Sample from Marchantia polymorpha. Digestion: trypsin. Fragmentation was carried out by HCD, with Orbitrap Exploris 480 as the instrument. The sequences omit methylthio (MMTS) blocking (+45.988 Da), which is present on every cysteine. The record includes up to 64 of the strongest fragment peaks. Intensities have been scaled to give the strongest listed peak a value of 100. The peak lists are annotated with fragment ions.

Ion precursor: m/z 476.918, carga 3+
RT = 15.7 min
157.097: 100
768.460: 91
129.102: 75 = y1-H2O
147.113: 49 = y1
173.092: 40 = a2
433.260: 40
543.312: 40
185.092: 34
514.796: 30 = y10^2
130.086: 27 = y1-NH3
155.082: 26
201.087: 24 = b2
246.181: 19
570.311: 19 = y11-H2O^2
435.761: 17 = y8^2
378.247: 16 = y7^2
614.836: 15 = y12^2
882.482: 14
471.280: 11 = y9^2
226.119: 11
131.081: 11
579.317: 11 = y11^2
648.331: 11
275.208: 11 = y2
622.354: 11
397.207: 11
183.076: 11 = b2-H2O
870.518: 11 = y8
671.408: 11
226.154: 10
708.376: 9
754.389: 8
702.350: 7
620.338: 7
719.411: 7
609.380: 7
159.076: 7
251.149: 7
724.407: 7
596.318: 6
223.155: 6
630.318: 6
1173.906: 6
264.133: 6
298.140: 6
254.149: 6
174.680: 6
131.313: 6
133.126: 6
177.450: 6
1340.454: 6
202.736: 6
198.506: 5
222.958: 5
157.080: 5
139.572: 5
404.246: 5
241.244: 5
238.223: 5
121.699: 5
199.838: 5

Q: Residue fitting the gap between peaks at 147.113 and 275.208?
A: Gap of 128.095 observed, consistent with residue mass 128.095 for lysine (K).

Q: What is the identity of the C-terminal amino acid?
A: K, lysine.

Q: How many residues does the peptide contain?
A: 14 residues.

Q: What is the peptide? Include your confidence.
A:
  EAAESAN(+0.98)GRAPVKK: 98%

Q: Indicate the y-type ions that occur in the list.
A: y1, y2, y7, y8, y9, y10, y11 and y12.

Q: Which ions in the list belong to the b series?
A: b2.

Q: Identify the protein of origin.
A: UBC core domain-containing protein (AXG93_2865s1030, A0A176W868), residues 13 to 26.